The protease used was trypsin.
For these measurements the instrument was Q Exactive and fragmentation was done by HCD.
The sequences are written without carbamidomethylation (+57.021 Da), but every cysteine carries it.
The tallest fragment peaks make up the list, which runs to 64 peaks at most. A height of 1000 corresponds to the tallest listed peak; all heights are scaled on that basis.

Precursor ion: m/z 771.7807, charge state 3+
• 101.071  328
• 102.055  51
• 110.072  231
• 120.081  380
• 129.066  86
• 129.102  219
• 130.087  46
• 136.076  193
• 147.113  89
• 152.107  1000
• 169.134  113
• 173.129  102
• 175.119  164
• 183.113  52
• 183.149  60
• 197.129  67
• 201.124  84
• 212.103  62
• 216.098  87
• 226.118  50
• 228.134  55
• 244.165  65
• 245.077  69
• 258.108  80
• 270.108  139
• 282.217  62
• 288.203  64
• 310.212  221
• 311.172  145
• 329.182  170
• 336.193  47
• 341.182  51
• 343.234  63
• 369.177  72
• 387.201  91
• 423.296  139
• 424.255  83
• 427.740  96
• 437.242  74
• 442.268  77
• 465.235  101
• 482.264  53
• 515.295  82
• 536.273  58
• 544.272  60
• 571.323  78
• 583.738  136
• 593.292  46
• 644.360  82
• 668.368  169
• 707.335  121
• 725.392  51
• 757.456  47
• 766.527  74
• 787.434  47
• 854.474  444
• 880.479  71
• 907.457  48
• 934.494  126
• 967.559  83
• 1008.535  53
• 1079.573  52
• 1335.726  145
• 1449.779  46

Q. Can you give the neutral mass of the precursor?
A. Mass (neutral) 2312.320 Da, computed as (m/z − 1.00728) × 3.

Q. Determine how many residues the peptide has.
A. Peptide length = 20 residues.

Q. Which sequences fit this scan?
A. LSQILK(cr)LNPGDVLPIEKPDR
Confidence: secure

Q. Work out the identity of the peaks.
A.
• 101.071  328 [Q immonium]
• 102.055  51 [E immonium]
• 110.072  231 [unassigned]
• 120.081  380 [unassigned]
• 129.066  86 [unassigned]
• 129.102  219 [unassigned]
• 130.087  46 [unassigned]
• 136.076  193 [unassigned]
• 147.113  89 [unassigned]
• 152.107  1000 [unassigned]
• 169.134  113 [unassigned]
• 173.129  102 [a2+]
• 175.119  164 [y1+]
• 183.113  52 [b2-H2O+]
• 183.149  60 [unassigned]
• 197.129  67 [unassigned]
• 201.124  84 [b2+]
• 212.103  62 [unassigned]
• 216.098  87 [unassigned]
• 226.118  50 [unassigned]
• 228.134  55 [unassigned]
• 244.165  65 [unassigned]
• 245.077  69 [unassigned]
• 258.108  80 [unassigned]
• 270.108  139 [PGD internal]
• 282.217  62 [unassigned]
• 288.203  64 [unassigned]
• 310.212  221 [VLP internal]
• 311.172  145 [b3-H2O+]
• 329.182  170 [b3+]
• 336.193  47 [unassigned]
• 341.182  51 [KPD internal]
• 343.234  63 [unassigned]
• 369.177  72 [PGDV internal]
• 387.201  91 [y3+]
• 423.296  139 [ILK(cr) internal]
• 424.255  83 [b4-H2O+]
• 427.740  96 [y7++]
• 437.242  74 [unassigned]
• 442.268  77 [b4+]
• 465.235  101 [unassigned]
• 482.264  53 [PGDVL internal]
• 515.295  82 [y4+]
• 536.273  58 [unassigned]
• 544.272  60 [unassigned]
• 571.323  78 [unassigned]
• 583.738  136 [unassigned]
• 593.292  46 [unassigned]
• 644.360  82 [unassigned]
• 668.368  169 [y12++]
• 707.335  121 [unassigned]
• 725.392  51 [y13++]
• 757.456  47 [unassigned]
• 766.527  74 [unassigned]
• 787.434  47 [unassigned]
• 854.474  444 [y7+]
• 880.479  71 [unassigned]
• 907.457  48 [unassigned]
• 934.494  126 [unassigned]
• 967.559  83 [y8+]
• 1008.535  53 [unassigned]
• 1079.573  52 [unassigned]
• 1335.726  145 [y12+]
• 1449.779  46 [y13+]

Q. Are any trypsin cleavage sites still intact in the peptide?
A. No missed sites.

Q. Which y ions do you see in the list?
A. y1, y3, y4, y7, y8, y12 and y13.

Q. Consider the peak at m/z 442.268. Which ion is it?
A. The peak at m/z 442.268 is the ion b4+, which here means the first 4 residues (LSQI), charge 1+.